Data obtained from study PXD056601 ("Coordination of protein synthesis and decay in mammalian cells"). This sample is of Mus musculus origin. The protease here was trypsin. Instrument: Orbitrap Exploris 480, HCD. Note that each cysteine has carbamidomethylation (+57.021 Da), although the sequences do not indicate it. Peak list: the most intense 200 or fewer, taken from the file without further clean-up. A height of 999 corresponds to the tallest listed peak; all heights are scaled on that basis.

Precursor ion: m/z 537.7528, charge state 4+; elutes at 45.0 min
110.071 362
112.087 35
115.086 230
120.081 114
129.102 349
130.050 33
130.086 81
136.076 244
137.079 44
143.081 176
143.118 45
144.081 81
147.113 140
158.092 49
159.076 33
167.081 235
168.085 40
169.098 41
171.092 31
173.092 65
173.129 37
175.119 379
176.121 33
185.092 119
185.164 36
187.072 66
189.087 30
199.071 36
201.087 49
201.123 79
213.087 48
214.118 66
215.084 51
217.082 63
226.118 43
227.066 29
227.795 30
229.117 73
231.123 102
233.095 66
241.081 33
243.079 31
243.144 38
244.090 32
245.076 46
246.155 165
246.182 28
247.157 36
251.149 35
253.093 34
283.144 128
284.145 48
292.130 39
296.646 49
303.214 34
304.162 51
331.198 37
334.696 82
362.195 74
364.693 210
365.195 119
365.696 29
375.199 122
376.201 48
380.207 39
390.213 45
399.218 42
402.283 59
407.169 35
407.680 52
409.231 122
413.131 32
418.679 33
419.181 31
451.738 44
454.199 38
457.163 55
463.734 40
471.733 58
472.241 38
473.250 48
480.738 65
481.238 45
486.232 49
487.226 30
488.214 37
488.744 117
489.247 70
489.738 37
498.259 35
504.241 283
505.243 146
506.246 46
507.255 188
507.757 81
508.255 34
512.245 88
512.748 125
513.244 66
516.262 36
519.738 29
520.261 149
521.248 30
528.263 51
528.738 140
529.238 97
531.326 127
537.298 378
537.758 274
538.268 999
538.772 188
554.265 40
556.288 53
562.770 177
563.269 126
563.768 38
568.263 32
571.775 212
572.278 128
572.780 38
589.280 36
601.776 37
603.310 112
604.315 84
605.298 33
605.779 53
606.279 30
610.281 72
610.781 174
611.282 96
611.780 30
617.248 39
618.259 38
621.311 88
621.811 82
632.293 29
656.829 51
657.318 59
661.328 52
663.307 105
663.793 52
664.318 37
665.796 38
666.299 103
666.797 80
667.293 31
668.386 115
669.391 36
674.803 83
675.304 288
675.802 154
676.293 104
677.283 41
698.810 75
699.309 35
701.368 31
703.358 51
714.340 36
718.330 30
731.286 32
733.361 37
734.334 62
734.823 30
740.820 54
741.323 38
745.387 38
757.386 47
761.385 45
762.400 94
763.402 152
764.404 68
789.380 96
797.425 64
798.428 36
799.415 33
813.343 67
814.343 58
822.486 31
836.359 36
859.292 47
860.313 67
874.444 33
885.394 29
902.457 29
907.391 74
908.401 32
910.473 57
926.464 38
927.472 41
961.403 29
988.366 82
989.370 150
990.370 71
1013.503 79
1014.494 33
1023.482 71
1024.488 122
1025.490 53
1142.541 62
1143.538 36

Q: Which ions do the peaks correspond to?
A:
175.119 y1
303.214 y2
402.283 y3
531.326 y4
668.386 y5
334.696 y5^2+
797.425 y6
399.218 y6^2+
926.464 y7
463.734 y7^2+
1013.503 y8
507.255 y8^2+
1142.541 y9
571.775 y9^2+
621.311 y10^2+
656.829 y11^2+
714.340 y12^2+
243.144 b2
380.207 b3
296.646 b5^2+
836.359 b7
418.679 b7^2+
907.391 b8
454.199 b8^2+
676.293 b12^2+
740.820 b13^2+
158.092 y1-NH3
390.213 y6-H2O^2+
562.770 y9-H2O^2+
226.118 b2-NH3
362.195 b3-H2O
537.758 precursor^4+
110.071 Imm-H
112.087 Imm-R-NH3
176.121 y1 iso1
419.181 b7^2+ iso1
507.757 y8^2+ iso1
508.255 y8^2+ iso2
563.269 y9-H2O^2+ iso1
563.768 y9-H2O^2+ iso2
572.278 y9^2+ iso1
572.780 y9^2+ iso2
621.811 y10^2+ iso1
669.391 y5 iso1
741.323 b13^2+ iso1
798.428 y6 iso1
908.401 b8 iso1
927.472 y7 iso1
1143.538 y9 iso1

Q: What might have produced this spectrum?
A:
* NKHPDEDAVESEEHEVKR: 99%

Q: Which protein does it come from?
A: Serine/threonine-protein phosphatase 4 regulatory subunit 2 (Ppp4r2, Q0VGB7), residues 230 to 247.